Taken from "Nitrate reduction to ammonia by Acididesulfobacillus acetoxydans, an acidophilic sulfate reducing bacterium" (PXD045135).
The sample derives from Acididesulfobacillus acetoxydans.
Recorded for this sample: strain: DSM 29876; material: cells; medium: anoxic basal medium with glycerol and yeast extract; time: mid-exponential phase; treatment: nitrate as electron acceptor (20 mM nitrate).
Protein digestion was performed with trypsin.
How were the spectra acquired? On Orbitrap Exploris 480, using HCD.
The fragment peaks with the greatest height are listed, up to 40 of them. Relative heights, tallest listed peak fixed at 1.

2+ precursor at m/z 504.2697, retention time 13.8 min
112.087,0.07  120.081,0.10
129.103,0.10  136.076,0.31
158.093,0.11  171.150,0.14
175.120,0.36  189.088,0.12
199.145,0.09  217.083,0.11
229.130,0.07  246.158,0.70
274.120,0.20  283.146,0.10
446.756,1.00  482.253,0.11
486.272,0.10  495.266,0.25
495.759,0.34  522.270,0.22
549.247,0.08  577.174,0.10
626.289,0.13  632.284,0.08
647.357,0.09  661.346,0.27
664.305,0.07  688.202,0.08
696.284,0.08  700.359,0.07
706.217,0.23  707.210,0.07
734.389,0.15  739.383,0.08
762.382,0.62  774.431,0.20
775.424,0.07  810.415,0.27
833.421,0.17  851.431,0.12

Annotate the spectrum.
112.087 is imm. R-NH3 | 120.081 is imm. F | 158.093 is y1-NH3+ | 175.120 is y1+ | 189.088 is a2+ | 217.083 is b2+ | 229.130 is y2-NH3+ | 246.158 is y2+ | 446.756 is y7++ | 486.272 is b4+ | 495.266 is precursor-H2O++ | 495.759 is precursor-NH3++ | 522.270 is y4+ | 661.346 is y5-NH3+ | 734.389 is a6+ | 762.382 is b6+ | 774.431 is y6-NH3+ | 833.421 is b7+

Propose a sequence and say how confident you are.
DTLRFEAR
ID confidence: 0.99
Alternatives: none close

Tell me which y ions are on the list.
y1, y2, y4 and y7.

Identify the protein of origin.
Aminomethyltransferase (gcvT, A0A8S0WQU4), residues 231 to 238.